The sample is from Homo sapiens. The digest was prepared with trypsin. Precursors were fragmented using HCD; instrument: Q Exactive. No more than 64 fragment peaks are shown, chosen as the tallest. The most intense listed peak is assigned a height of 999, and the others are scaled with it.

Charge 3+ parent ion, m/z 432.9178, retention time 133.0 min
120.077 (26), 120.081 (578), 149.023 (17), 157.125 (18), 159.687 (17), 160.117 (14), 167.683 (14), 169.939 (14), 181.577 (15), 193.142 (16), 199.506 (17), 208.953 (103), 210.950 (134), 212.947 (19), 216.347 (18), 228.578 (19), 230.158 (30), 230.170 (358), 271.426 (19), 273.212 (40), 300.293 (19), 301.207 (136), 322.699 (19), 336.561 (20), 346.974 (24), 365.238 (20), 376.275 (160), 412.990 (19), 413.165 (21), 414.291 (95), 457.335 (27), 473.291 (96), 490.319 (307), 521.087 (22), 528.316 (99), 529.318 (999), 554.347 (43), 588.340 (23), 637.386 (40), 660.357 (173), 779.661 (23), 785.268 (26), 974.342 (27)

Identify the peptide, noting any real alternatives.
[+229.1629]-AIDMFNK[+229.1629] (confidence 0.99)

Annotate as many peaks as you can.
120.081: immonium F, 230.170: cleaved tag, 273.212: a1, 301.207: b1, 376.275: y1, 414.291: b2, 473.291: y2-NH3, 490.319: y2, 529.318: b3, 637.386: y3, 660.357: b4

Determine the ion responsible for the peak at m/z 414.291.
The signal at m/z 414.291 is annotated b2: the first 2 residues (AI), charge 1+.

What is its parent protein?
Mitochondrial import receptor subunit TOM70 (TOMM70, O94826), residues 564 to 570.

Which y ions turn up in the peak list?
y1, y2 and y3.

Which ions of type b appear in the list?
b1, b2, b3 and b4.